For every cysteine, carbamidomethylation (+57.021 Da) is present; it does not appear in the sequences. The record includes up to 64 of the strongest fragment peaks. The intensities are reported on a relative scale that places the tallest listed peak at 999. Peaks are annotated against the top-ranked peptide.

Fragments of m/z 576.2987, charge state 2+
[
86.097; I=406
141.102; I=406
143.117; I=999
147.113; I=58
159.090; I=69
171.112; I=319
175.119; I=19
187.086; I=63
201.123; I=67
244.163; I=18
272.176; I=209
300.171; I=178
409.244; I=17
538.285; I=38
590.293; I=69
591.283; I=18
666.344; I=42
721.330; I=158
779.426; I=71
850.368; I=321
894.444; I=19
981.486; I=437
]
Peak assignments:
mz,ion
86.10,L/I immonium
143.12,a_2
147.11,y_1
171.11,b_2
409.24,y_3
538.29,y_4
666.34,y_5
779.43,y_6
981.49,y_8
Candidates, best first:
1. AVSDIQEYVK (high, 99%)
Calculated monoisotopic mass: 1150.5870 Da
Mass error: -3.6 ppm
Matched intensity: 60%
Cleavages seen: 6 of 9
Residues the ladder does not order: A1-V2, S3-D4, Y8-V9

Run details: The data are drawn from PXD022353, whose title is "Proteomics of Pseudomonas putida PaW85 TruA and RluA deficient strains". The sample originates from Pseudomonas putida KT2440. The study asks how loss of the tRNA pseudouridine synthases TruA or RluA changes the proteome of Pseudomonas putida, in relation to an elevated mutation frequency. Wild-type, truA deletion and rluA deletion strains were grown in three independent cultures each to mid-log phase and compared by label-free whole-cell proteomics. Experimental condition: strain: PaW85 (KT2440 isogenic); material: whole cells; genotype: rluA deletion; medium: M9 glucose + casamino acids; time: mid-log phase. Enzyme used for proteolysis: trypsin. Acquired on LTQ Orbitrap XL.